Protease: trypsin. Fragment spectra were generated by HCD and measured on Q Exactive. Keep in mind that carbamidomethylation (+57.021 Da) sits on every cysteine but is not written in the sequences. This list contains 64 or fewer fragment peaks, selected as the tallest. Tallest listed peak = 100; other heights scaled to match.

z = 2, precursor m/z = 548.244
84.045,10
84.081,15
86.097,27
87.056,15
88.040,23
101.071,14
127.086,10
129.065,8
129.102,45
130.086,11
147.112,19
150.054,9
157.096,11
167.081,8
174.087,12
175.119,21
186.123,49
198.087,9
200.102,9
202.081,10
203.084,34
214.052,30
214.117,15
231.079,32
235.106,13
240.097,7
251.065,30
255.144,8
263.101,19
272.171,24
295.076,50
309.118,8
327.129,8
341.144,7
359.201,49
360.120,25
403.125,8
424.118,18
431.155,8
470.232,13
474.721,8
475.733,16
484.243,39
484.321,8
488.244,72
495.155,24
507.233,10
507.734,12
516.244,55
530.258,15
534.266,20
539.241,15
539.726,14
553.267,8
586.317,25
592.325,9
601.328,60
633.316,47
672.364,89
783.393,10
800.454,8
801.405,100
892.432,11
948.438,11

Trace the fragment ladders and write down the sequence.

The uncharged mass of the precursor at m/z 548.244 (2+) is 1094.473 Da.

Reading the y ions from the C-terminus, with water plus a proton (19.018) as the start:
y1 175.119: +156.101 = R
y2 272.171: +97.052 = P
y3 359.201: +87.030 = S
y4 488.244: +129.043 = E
y5 601.328: +113.084 = L/I
y6 672.364: +71.036 = A
y7 801.405: +129.041 = E
y8 948.438: +147.033 = M(+15.99)
The last y ion falls 147.04 short of MH+, which corresponds to M(+15.99)

b ions, from the N-terminus, starting at a proton (1.007):
b2 295.076: +294.069 = a mass that would fit M(+15.99) + M(+15.99)
b3 424.118: +129.042 = E
b4 495.155: +71.037 = A

M(ox)M(ox)EAIESPR is the matched peptide, and its calculated mass is 1094.474 Da. Telling L from I takes more than these masses.

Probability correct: 0.99
Annotation: 84.045 (E-H2O immonium), 86.097 (L/I immonium), 175.119 (y1), 231.079 (b2-CH4SO), 255.144 (y2-NH3), 272.171 (y2), 295.076 (b2), 359.201 (y3), 360.120 (b3-CH4SO), 424.118 (b3), 431.155 (b4-CH4SO), 470.232 (y4-H2O), 474.721 (y8++), 488.244 (y4), 495.155 (b4), 516.244 (precursor-CH4SO++), 539.241 (precursor-H2O++), 539.726 (precursor-NH3++), 601.328 (y5), 672.364 (y6), 783.393 (y7-H2O), 801.405 (y7), 948.438 (y8)